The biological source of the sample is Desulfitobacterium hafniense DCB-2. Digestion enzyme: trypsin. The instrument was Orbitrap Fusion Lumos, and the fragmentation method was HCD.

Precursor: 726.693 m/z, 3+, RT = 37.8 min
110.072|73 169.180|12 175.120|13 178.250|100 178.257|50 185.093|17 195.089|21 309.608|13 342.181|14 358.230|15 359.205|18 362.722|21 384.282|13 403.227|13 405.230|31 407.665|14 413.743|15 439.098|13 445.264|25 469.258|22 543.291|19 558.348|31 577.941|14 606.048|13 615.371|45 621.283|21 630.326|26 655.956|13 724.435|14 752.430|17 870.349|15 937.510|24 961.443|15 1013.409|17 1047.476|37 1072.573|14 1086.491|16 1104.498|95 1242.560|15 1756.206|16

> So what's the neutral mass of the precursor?
From (m/z − 1.00728) × 3 we get 2177.057 Da.

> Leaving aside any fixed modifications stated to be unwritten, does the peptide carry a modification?
Yes; a TMT 6/10/11-plex tag on the N-terminus and deamidation on Q14.

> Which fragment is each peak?
y12+ = 1104.498 | immonium H = 110.072 | b4+ = 615.371 | y11+ = 1047.476 | b6++ = 405.230 | b3+ = 558.348 | y6+ = 630.326 | b2+ = 445.264 | b7+ = 937.510 | b7++ = 469.258 | y13++ = 621.283 | GH internal = 195.089 | y5+ = 543.291 | y3+ = 359.205 | SP internal = 185.093 | b5+ = 752.430 | y12-H2O+ = 1086.491 | b1+ = 358.230 | a5+ = 724.435 | y3-NH3+ = 342.181 | y1+ = 175.120

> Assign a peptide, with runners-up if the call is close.
[TMT6plex]-QSLGHGQHGSGSGQ[Deamidated]SPSPSR - fairly confident

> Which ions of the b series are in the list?
b1, b2, b3, b4, b5, b6 and b7.

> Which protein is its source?
Hornerin (HRNR, Q86YZ3, Homo sapiens), residues 992 to 1011.